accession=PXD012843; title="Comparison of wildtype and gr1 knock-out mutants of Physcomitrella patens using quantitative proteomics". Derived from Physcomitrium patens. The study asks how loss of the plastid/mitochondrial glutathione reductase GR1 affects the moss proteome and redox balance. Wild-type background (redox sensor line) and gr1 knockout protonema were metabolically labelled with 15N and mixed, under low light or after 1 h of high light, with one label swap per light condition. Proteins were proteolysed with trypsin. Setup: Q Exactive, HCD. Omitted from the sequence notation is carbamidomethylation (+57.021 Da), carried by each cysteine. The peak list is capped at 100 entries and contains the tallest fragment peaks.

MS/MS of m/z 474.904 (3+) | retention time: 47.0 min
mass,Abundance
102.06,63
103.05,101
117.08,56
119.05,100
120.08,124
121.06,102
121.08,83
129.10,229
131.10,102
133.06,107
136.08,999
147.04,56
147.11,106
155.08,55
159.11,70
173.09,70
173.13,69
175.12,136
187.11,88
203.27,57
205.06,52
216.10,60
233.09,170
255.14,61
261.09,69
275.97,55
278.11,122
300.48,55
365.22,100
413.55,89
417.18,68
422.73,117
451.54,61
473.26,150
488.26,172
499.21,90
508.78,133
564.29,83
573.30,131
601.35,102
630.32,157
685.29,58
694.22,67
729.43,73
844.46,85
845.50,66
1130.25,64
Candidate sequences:
  YNEATDKLNQAR (0.99)
Explained intensity: 53%; From protein: ATP synthase subunit b, chloroplastic (atpF, Q6YXK2); Position in protein: 71-82; Observed mass: 1421.690 Da
Marked peaks:
imm. E 102.06
imm. Y 136.08
int AT-H2O 155.08
int AT 173.09
y1 175.12
b2-NH3 261.09
b2 278.11
y6++ 365.22
y7++ 422.73
y8++ 473.26
y4 488.26
y9++ 508.78
y10-H2O++ 564.29
y10++ 573.30
y5 601.35
y11++ 630.32
y6 729.43
y7 844.46